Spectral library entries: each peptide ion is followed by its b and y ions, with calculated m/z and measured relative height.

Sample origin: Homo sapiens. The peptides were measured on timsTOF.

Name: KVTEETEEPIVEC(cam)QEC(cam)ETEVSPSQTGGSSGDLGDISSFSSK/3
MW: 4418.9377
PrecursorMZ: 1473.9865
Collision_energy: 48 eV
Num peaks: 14
555.277 75 y5
587.304 62 b5
642.309 97 y6
755.393 73 y7
927.442 36 y9
946.436 36 b8
957.440 69 y20(2+)
1000.956 100 y21(2+)
1096.472 31 b18(2+)
1156.573 12 b10
1254.044 91 b21(2+)
1384.684 53 b12
1632.693 92 y31(2+)
1633.203 75 b30(2+)

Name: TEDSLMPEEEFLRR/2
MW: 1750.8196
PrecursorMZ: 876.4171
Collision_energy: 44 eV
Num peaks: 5
433.157 68 b4
546.241 58 b5
677.281 100 b6
720.415 41 y5
849.458 47 y6

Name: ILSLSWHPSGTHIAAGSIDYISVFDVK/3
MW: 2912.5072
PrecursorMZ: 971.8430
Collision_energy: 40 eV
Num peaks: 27
227.175 55 b2
246.181 54 y2
361.208 44 y3
427.292 26 b4
508.277 60 y4
658.841 61 b12(2+)
671.848 58 y12(2+)
694.377 46 y6
715.383 46 b13(2+)
750.902 88 b14(2+)
786.420 80 b15(2+)
799.427 16 y15(2+)
807.461 47 y7
814.931 53 b16(2+)
837.462 43 b7
858.447 87 b17(2+)
970.524 14 y8
972.502 100 b19(2+)
1021.547 10 b9
1039.034 65 y20(2+)
1054.034 31 b20(2+)
1085.551 40 y9
1154.092 26 b22(2+)
1244.119 48 y23(2+)
1285.667 35 y11
1334.674 47 b25(2+)
1342.689 36 y12

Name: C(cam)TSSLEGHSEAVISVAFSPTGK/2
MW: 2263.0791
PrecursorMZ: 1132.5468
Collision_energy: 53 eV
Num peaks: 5
402.235 58 y4
489.267 100 y5
707.372 72 y7
735.298 48 b7
1628.758 34 b16

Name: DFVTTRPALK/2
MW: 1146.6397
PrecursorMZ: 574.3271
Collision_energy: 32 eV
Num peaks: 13
260.197 33 y2
263.103 44 b2
428.287 16 y4
463.219 14 b4
564.266 6 b5
584.388 35 y5
685.436 26 y6
720.367 20 b6
786.483 100 y7
817.420 19 b7
885.552 23 y8
888.457 27 b8
1001.541 24 b9

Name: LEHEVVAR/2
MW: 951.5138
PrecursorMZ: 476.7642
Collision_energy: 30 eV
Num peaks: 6
345.224 32 y3
380.193 21 b3
444.293 11 y4
573.336 100 y5
710.394 48 y6
839.437 20 y7

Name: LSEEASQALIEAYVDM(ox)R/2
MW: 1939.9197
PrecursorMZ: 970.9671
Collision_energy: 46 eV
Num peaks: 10
459.209 71 b4
699.313 53 y5
745.336 78 b7
770.350 95 y6
816.373 100 b8
899.393 68 y7
929.457 63 b9
1012.477 67 y8
1125.561 99 y9
1196.598 24 y10

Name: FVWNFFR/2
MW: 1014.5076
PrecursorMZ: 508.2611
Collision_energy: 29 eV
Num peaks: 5
469.256 24 y3
547.266 25 b4
583.299 36 y4
769.378 100 y5
868.446 16 y6

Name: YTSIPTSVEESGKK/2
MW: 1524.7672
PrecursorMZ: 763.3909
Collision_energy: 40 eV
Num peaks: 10
265.118 91 b2
352.150 78 b3
419.261 57 y4
465.234 39 b4
548.304 64 y5
663.335 18 b6
863.447 68 y8
964.495 36 y9
1061.547 100 y10
1261.663 21 y12

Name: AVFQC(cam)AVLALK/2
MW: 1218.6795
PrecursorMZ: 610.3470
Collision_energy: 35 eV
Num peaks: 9
318.181 100 b3
331.234 76 y3
444.318 46 y4
543.386 70 y5
606.270 45 b5
614.424 46 y6
774.454 51 y7
776.376 28 b7
902.513 50 y8

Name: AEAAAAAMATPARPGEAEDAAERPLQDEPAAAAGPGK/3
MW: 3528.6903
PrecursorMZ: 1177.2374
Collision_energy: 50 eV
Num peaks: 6
301.187 100 y3
414.198 65 b5
485.235 17 b6
571.320 42 y7
687.313 87 b8
739.410 52 y9

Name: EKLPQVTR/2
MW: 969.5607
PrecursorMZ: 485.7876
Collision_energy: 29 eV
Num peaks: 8
276.167 37 y2
371.229 18 b3
375.235 16 y3
468.282 13 b4
503.294 22 y4
600.346 100 y5
713.430 27 y6
796.456 9 b7

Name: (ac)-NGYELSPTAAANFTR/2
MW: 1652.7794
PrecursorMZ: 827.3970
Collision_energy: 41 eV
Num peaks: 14
214.082 10 b2
377.146 63 b3
506.188 92 b4
537.278 23 y4
608.315 44 y5
619.272 84 b5
679.352 41 y6
706.304 46 b6
750.389 36 y7
851.437 53 y8
948.490 100 y9
1035.522 46 y10
1148.606 62 y11
1277.648 21 y12

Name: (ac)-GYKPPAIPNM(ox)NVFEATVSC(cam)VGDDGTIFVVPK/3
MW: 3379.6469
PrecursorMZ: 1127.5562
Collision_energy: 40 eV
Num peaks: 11
621.303 17 b11(2+)
656.340 58 b6
769.424 31 b7
1070.535 19 y20(2+)
1117.535 25 b20(2+)
1127.555 100 b10
1127.557 74 y21(2+)
1306.622 52 y24(2+)
1363.164 31 y25(2+)
1398.683 37 y26(2+)
1470.183 38 b27(2+)